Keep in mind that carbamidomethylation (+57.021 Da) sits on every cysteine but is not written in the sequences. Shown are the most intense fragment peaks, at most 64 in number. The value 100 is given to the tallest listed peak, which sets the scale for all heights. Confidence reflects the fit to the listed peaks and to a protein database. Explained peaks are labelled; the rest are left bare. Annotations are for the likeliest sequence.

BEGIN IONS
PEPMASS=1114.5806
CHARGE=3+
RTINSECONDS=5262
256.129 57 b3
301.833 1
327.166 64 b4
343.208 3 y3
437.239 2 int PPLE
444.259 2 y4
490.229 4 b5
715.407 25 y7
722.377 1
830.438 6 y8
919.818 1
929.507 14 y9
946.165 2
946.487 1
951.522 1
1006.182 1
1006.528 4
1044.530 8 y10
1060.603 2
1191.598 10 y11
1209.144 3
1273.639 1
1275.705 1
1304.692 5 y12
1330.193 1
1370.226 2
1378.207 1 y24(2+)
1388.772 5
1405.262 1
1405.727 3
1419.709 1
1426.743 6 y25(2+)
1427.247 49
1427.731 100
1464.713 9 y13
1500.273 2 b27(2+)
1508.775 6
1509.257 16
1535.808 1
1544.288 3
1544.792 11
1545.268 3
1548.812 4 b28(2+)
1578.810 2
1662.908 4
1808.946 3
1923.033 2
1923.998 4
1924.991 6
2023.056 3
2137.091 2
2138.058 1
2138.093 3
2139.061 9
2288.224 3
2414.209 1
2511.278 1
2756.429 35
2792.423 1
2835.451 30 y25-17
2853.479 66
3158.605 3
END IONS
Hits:
* [Acetyl]-AAAAYPPLEERPLKNTICLFDVDGTLTPAR, highly likely, 90%
Mods: acetylation on the N-terminus; Elemental formula: C149H237N39O46S; Calculated mass: 3340.7126 Da; Mass error: +2.2 ppm; Matched intensity: 40%; Bonds covered: 14 of 29; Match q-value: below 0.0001; Protein: Phosphomannomutase (SMACR_00611, A0A8S8ZKK7); Protein positions: 2-31; Protein's organism: Sordaria macrospora; Stretches of unproven order: A1-A3, P7-I17, G24-L26, A29-R30

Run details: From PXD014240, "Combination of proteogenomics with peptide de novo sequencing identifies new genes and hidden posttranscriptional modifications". Organism(s): Sordaria macrospora. Conditions of this sample: strain: R19027 (wild type); genotype: wild type; genome: PRJNA391581; material: mycelium; time: 7 days; medium: BMM liquid medium; method: trypsin digestion, pH 8. Proteolytic enzyme: trypsin.